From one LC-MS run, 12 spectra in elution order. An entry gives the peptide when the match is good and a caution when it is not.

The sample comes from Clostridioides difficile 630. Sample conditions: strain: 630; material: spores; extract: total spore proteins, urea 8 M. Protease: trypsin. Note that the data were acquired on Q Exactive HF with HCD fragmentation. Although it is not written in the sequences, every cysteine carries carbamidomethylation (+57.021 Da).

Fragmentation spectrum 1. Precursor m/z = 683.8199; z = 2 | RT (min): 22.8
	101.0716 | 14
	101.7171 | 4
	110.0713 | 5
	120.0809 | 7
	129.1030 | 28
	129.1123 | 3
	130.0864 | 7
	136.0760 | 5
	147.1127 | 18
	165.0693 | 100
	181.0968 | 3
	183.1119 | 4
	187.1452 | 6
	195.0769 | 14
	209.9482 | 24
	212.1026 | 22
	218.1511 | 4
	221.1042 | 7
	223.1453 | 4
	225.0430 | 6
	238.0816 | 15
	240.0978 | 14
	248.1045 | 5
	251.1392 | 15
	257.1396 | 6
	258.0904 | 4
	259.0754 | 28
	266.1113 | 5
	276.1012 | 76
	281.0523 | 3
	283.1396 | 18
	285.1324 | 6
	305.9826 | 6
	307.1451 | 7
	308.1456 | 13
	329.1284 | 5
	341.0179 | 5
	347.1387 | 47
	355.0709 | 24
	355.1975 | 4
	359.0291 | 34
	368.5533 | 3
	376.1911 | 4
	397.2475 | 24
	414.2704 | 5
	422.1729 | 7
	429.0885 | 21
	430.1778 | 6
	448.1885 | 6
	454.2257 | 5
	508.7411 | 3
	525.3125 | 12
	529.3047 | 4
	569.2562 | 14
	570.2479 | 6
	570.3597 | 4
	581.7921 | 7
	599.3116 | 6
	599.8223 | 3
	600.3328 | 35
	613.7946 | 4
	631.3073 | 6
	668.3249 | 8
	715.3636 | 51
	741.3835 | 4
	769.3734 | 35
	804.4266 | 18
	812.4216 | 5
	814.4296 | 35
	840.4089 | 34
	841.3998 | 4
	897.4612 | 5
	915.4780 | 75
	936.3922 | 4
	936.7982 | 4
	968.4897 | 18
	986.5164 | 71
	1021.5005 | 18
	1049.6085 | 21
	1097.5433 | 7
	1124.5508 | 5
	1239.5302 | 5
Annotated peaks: no assignments
Interpretation: unidentified

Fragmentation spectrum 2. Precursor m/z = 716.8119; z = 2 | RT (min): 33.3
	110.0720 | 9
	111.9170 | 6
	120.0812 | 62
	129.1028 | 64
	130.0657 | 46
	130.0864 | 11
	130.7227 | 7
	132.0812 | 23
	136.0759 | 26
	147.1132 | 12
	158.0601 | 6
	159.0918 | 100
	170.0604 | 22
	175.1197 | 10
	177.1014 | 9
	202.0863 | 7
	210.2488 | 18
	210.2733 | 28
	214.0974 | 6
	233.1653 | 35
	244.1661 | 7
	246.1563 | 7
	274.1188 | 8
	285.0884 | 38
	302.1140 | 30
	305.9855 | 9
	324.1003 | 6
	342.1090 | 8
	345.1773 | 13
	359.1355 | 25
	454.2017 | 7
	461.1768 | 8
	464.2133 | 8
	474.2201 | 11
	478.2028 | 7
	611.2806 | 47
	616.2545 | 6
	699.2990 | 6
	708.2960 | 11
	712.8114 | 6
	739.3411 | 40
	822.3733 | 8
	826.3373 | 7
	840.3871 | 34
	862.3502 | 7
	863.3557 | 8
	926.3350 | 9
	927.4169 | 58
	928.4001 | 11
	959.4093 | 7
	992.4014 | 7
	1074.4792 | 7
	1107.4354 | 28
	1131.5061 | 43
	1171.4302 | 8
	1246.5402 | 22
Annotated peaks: no assignments
Interpretation: no peptide assigned

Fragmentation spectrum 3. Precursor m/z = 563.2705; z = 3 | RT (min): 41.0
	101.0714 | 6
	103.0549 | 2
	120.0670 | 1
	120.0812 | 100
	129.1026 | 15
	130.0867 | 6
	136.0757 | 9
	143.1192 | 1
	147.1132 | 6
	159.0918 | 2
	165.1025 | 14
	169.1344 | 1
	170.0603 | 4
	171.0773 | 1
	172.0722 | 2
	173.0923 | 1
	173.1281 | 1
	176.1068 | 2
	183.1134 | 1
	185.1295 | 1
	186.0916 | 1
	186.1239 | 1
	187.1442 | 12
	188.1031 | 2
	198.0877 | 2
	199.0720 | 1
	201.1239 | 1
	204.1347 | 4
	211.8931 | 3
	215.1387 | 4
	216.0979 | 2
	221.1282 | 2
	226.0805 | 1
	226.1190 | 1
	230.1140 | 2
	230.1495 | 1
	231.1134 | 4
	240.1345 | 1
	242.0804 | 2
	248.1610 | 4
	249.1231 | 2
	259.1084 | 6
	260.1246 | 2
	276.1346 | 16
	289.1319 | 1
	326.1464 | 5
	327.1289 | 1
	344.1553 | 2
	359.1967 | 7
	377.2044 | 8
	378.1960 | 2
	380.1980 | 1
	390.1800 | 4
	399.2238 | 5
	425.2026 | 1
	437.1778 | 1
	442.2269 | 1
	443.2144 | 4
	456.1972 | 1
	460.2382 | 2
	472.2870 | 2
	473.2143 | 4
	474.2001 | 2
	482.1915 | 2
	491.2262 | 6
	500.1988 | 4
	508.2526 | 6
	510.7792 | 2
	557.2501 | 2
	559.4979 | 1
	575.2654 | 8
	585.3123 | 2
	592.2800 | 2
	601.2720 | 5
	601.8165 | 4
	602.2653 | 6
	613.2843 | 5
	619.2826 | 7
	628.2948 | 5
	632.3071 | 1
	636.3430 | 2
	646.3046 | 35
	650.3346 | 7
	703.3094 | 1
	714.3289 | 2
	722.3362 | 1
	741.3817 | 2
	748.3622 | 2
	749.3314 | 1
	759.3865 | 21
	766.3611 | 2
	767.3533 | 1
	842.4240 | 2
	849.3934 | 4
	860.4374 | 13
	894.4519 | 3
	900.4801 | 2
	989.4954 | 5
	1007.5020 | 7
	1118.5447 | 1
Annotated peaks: no assignments
Interpretation: not identified

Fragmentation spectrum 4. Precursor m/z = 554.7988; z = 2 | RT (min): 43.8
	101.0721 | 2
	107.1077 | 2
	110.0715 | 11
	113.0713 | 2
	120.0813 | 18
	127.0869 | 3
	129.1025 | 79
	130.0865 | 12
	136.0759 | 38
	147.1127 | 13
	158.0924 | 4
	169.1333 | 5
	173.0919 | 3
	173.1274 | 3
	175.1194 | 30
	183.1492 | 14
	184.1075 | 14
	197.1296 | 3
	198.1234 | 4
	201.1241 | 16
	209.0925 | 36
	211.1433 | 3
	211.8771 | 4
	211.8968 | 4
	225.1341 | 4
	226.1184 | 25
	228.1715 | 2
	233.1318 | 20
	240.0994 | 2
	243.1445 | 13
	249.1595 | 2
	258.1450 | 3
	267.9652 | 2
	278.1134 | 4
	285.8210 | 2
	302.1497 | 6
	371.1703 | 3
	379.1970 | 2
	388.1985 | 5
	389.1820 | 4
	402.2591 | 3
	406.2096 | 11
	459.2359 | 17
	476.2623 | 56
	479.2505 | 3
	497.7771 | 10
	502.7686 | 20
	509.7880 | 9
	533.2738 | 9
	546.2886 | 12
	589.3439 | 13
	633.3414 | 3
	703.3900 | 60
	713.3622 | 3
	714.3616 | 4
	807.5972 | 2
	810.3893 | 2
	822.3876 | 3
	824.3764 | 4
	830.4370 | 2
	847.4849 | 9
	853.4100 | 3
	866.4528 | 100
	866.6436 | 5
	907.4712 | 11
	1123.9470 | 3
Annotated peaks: 175.1194 (y1 +R), 476.2623 (y4 +PGF), 589.3439 (y5 +I), 703.3900 (y6 +N), 866.4528 (y7 +Y), 497.7771 (y8++ +K), 243.1445 (b2 +NK), 406.2096 (b3 +Y), 633.3414 (b5 +NI), 158.0924 (y1-NH3), 459.2359 (y4-NH3), 225.1341 (b2-H2O), 226.1184 (b2-NH3), 388.1985 (b3-H2O), 389.1820 (b3-NH3), 713.3622 (b6-NH3), 546.2886 (parent-NH3++), 183.1492 (int IP-CO), 211.1433 (int IP), 278.1134 (int YN), 302.1497 (int PGF), 120.0813 (immonium F), 136.0759 (immonium Y)
Interpretation: NKYNIPGFR
ID confidence: 98%
Theoretical neutral mass: 1107.5825 Da
Cleavages seen: 6 of 8

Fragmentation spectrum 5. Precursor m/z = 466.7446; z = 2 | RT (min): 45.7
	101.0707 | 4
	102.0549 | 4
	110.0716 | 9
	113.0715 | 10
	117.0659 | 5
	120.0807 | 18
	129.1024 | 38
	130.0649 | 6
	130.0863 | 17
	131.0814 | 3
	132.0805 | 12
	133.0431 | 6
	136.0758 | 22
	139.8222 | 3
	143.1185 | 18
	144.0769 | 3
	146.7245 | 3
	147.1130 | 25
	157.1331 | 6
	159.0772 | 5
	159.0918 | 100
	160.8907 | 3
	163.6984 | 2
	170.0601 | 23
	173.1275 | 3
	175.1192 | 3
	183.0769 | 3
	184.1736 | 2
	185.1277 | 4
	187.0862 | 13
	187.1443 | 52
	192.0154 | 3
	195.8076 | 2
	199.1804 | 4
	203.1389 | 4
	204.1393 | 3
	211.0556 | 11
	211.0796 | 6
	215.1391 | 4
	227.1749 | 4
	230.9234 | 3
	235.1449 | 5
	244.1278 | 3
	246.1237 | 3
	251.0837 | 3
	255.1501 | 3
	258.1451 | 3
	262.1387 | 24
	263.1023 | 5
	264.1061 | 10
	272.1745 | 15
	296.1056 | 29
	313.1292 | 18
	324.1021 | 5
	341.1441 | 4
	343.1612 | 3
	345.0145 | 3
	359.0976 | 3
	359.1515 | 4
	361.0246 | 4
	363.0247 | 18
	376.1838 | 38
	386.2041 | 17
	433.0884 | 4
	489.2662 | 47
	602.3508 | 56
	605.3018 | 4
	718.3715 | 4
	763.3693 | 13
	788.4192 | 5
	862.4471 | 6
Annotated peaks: 147.1130 (y1 +K), 262.1387 (y2 +D), 376.1838 (y3 +N), 489.2662 (y4 +I), 602.3508 (y5 +I), 788.4192 (y6 +W), 129.1024 (y1-H2O), 130.0863 (y1-NH3), 244.1278 (y2-H2O), 359.1515 (y3-NH3), 386.2041 (y6-NH3++), 313.1292 (b3-H2O), 117.0659 (a2), 199.1804 (int II-CO), 227.1749 (int II), 343.1612 (int IND), 159.0918 (immonium W)
Interpretation: GSWIINDK
ID confidence: 98%
Theoretical neutral mass: 931.4763 Da
Cleavages seen: 6 of 7

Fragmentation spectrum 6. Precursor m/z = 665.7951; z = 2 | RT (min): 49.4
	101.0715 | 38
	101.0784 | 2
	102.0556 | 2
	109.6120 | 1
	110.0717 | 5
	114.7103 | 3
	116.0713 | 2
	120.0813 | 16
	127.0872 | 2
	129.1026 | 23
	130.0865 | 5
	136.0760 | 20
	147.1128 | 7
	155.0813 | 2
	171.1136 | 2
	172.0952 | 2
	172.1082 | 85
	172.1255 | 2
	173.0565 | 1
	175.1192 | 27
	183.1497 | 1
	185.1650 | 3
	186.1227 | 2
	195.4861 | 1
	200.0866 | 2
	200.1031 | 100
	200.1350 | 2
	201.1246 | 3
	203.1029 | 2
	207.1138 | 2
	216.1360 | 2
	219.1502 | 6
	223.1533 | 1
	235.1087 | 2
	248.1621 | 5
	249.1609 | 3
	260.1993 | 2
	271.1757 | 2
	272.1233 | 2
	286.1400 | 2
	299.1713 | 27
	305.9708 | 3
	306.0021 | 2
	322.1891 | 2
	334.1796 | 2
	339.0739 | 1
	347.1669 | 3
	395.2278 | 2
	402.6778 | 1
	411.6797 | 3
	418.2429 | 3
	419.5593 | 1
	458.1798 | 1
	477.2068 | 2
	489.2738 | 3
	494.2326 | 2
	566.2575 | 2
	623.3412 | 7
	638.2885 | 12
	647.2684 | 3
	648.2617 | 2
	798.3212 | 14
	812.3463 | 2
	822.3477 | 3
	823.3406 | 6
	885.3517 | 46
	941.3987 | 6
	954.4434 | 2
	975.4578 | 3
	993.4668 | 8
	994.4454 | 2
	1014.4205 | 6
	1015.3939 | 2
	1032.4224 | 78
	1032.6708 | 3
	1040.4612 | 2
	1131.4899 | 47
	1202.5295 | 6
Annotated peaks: no assignments
Interpretation: unknown

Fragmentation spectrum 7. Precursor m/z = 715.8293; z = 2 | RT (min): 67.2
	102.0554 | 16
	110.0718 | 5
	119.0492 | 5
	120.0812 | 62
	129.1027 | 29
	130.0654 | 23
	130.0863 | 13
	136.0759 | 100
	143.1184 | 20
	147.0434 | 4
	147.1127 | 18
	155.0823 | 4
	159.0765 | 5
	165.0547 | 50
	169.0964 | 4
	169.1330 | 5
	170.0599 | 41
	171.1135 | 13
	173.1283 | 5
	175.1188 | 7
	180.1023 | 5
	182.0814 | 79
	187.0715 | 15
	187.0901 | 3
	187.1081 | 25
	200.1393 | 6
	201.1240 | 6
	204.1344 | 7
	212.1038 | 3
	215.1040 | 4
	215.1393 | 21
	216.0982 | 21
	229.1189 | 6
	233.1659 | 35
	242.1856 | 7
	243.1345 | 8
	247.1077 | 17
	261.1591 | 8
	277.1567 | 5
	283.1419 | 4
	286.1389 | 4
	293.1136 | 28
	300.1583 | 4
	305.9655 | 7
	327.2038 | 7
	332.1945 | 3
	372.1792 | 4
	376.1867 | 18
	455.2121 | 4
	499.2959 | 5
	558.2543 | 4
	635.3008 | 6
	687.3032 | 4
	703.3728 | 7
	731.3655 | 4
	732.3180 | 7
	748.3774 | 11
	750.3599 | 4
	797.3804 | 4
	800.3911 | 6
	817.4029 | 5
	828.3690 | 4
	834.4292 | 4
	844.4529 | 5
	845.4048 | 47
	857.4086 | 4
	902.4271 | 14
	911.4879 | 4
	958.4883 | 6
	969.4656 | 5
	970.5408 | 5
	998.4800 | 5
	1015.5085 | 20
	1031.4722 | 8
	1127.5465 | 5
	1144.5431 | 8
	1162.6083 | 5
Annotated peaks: no assignments
Interpretation: no peptide assigned

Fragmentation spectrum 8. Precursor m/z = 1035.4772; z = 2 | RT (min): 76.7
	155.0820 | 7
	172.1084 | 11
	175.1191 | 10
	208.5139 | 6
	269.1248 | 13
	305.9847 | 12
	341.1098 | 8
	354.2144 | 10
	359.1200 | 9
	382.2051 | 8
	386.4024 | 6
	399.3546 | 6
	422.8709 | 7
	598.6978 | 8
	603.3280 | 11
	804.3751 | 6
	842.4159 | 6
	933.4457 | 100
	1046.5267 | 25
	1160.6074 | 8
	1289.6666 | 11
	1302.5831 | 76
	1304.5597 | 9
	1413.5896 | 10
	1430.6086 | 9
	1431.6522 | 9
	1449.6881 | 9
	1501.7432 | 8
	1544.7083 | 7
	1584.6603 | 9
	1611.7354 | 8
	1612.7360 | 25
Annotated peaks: no assignments
Interpretation: unidentified

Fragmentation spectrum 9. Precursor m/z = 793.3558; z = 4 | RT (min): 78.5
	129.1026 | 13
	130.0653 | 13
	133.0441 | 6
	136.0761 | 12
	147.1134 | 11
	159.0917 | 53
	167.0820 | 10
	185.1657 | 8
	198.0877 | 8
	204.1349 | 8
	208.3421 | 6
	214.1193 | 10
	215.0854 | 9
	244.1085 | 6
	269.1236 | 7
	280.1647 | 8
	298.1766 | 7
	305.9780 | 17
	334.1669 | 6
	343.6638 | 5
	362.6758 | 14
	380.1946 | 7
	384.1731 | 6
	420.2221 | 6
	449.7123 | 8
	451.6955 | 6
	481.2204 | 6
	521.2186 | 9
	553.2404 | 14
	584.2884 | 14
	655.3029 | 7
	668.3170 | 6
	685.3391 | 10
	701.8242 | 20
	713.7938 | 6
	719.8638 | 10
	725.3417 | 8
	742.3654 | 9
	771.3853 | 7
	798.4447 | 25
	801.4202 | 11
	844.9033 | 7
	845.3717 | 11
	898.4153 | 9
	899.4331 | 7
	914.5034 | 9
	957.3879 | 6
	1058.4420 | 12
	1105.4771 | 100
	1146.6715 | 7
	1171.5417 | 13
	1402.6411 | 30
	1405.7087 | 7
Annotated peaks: no assignments
Interpretation: none found

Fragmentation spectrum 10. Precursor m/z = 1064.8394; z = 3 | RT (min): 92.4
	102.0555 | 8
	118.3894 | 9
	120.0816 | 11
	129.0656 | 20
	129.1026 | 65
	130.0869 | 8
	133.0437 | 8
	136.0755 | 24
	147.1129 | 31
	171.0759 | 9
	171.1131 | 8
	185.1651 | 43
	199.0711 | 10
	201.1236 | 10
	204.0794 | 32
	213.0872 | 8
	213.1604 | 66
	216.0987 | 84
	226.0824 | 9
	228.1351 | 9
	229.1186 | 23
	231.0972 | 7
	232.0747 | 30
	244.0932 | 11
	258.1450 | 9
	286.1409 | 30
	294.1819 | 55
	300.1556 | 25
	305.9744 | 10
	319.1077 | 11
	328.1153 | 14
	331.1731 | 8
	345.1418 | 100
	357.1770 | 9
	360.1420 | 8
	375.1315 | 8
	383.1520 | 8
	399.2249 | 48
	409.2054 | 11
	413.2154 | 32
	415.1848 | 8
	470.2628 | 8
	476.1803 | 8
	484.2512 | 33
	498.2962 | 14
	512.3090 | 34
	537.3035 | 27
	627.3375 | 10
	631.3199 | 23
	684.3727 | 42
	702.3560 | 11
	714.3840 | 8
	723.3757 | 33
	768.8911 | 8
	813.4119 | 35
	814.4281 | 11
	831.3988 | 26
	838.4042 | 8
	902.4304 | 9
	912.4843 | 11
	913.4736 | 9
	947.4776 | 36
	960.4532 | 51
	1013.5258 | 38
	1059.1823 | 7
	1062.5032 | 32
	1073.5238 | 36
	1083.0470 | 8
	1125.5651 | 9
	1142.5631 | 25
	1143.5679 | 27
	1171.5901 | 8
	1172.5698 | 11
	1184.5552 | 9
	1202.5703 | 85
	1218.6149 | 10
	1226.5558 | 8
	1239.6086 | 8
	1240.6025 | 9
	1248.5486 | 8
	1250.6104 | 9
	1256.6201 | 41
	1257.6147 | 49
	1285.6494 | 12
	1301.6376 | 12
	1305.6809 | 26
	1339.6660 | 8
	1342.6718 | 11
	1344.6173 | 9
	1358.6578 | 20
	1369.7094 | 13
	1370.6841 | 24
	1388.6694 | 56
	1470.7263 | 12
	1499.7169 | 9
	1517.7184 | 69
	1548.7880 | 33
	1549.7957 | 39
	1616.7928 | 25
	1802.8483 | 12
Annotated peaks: no assignments
Interpretation: not identified

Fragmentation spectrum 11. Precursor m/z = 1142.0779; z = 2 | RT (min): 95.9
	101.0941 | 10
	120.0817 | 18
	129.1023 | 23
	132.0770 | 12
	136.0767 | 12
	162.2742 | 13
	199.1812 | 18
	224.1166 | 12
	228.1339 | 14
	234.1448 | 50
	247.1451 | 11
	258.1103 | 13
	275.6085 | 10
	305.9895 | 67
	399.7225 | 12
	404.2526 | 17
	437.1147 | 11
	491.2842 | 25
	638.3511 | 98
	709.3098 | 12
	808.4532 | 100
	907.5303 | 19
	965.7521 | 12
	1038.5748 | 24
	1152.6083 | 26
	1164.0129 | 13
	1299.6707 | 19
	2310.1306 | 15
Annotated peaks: 234.1448 (y2 +SK), 404.2526 (y4 +GI), 491.2842 (y5 +S), 638.3511 (y6 +F), 808.4532 (y8 +GI), 907.5303 (y9 +V), 1038.5748 (y10 +M), 1152.6083 (y11 +N), 1299.6707 (y12 +F), 129.1023 (y1-H2O), 199.1812 (a2), 228.1339 (int LN), 258.1103 (int QE), 120.0817 (immonium F)
Interpretation: LLNQEEQEFNMVGIFSGISK
ID confidence: 90%
Theoretical neutral mass: 2282.1253 Da
Cleavages seen: 9 of 19

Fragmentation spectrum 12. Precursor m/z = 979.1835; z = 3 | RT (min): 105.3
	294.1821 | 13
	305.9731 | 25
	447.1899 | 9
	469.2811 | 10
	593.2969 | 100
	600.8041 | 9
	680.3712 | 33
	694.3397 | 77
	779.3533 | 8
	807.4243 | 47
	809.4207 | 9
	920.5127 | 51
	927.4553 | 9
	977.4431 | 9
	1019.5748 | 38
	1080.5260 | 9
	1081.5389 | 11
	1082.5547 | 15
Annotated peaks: no assignments
Interpretation: unassigned